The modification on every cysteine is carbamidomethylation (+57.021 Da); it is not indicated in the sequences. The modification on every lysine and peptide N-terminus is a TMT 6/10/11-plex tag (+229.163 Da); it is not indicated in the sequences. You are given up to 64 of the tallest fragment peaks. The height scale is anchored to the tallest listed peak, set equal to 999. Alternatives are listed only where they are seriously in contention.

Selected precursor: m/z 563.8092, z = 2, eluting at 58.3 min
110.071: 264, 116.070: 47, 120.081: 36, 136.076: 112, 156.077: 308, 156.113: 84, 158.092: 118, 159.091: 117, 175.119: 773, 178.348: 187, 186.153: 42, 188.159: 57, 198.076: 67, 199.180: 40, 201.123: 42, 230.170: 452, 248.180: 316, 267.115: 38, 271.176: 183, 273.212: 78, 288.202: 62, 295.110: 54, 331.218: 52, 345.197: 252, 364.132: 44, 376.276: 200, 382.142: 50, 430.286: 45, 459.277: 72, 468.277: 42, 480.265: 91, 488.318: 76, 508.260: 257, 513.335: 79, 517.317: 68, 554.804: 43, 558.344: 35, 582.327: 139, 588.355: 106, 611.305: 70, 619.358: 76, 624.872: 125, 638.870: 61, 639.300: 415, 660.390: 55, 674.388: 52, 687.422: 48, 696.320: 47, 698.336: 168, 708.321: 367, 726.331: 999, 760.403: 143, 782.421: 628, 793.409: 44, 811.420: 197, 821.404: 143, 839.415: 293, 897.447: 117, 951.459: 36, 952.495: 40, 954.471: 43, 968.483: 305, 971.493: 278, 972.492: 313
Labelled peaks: 136.076 = imm. Y, 158.092 = y1-NH3, 175.119 = y1, 201.123 = SI internal, 230.170 = cleaved tag, 267.115 = YM-CO internal, 271.176 = y2-NH3, 288.202 = y2, 295.110 = YM internal, 345.197 = b1, 364.132 = YMS-H2O internal, 382.142 = YMS internal, 480.265 = a2, 488.318 = y4, 508.260 = b2, 554.804 = prec-H2O²⁺, 611.305 = a3, 619.358 = y5, 639.300 = b3, 698.336 = a4, 708.321 = b4-H2O, 726.331 = b4, 782.421 = y6, 811.420 = a5, 821.404 = b5-H2O, 839.415 = b5, 952.495 = b6
Peptide matches:
1. DYMSIIR (99%)
PTMs: only the fixed ones
Monoisotopic mass: 1125.6055 Da
Precursor mass error: -1.5 ppm
Matched intensity: 59%
Bonds covered: 6 of 6
Neutral mass: 1125.604 Da
Order not shown by the fragments: none

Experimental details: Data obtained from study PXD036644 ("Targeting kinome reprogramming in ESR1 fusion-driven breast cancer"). Species in the dataset: Homo sapiens and Mus musculus. Conditions of this sample: material: patient-derived xenograft tumor; clinical group: ER-positive breast cancer; fraction: 05. The protease here was trypsin. Note that the data were acquired on LTQ Orbitrap with HCD fragmentation.